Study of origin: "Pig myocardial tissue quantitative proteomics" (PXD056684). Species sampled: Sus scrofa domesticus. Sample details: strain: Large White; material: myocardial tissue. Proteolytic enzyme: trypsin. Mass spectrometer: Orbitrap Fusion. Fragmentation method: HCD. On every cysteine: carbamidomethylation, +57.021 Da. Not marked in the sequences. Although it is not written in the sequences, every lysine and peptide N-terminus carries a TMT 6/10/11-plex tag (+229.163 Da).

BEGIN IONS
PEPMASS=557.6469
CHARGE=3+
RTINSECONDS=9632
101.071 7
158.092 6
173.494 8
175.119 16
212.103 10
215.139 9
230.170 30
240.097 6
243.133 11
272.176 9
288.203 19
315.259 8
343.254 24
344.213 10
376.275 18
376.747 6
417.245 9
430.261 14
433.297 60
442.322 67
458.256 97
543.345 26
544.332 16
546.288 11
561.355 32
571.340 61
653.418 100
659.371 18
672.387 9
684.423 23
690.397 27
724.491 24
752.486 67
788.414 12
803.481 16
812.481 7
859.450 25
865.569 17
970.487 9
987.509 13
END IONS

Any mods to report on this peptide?
No modification to report.

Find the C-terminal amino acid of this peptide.
R, that is, arginine.

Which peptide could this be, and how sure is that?
- NNLLQAELEELR - secure

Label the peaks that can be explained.
| m/z | ion |
|---|---|
| 458.256 | b2 |
| 571.340 | b3 |
| 230.170 | intact tag |
| 543.345 | a3 |
| 859.450 | y7 |
| 684.423 | b4 |
| 288.203 | y2 |
| 659.371 | y5 |
| 175.119 | y1 |
| 430.261 | a2 |
| 987.509 | y8 |
| 788.414 | y6 |
| 546.288 | y4 |
| 344.213 | b1 |
| 970.487 | y8-NH3 |
| 417.245 | y3 |
| 812.481 | b5 |
| 101.071 | Q immonium |
| 158.092 | y1-NH3 |
Likely co-fragmented peptide: IVPNVLLEQGK, 3+, precursor 556.69. Ions: y1 376.275, y2 433.297, b2 442.322, y3 561.355, b4 653.418, y4 690.397, b5 752.486, y5 803.481, b6 865.569